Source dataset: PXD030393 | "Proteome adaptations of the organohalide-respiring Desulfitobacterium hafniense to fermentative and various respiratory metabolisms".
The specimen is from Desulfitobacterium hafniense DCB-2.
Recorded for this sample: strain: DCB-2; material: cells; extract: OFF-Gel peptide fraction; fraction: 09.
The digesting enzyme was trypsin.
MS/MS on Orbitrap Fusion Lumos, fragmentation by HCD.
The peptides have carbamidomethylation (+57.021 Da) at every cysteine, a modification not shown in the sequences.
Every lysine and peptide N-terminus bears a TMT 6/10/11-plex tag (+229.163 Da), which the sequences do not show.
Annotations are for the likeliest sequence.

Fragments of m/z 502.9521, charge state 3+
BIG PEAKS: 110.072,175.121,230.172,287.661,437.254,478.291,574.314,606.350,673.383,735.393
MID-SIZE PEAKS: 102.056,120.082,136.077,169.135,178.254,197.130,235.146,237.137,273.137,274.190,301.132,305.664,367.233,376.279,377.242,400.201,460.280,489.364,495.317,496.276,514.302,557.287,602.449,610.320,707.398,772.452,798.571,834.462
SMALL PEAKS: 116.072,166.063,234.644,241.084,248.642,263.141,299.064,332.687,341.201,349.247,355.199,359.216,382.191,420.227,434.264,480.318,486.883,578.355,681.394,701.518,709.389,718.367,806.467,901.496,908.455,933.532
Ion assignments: [(175.121, "y1+ +R"), (274.190, "y2+ +V"), (437.254, "y3+ +Y"), (574.314, "y4+ +H"), (287.661, "y4++"), (673.383, "y5+ +V"), (772.452, "y6+ +V"), (901.496, "y7+ +E"), (377.242, "b1+ +F"), (478.291, "b2+ +T"), (606.350, "b3+ +Q"), (735.393, "b4+ +E"), (834.462, "b5+ +V"), (933.532, "b6+ +V"), (420.227, "y3-NH3+"), (557.287, "y4-NH3+"), (460.280, "b2-H2O+"), (718.367, "b4-NH3+"), (349.247, "a1+"), (578.355, "a3+"), (707.398, "a4+"), (806.467, "a5+"), (235.146, "int(YV-CO)"), (237.137, "int(VH)"), (263.141, "int(YV)"), (273.137, "int(HY-CO)"), (301.132, "int(HY)"), (400.201, "int(VHY)"), (102.056, "imm. E"), (110.072, "imm. H"), (120.082, "imm. F"), (136.077, "imm. Y"), (230.172, "cleaved tag")]
Candidate sequences:
1. FTQEVVHYVR - 0.99
Modified residues: only the fixed ones
Formula: C67[13C]4H108N17[15N]O18
Calculated mass: 1505.8194 Da
Mass error: +10.0 ppm
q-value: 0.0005
Source protein: Acyl-coenzyme A synthetase/AMP-(Fatty) acid ligase-like protein (Dhaf_0803, B8FWY0)
Position in protein: 82-91
Observed mass: 1505.834 Da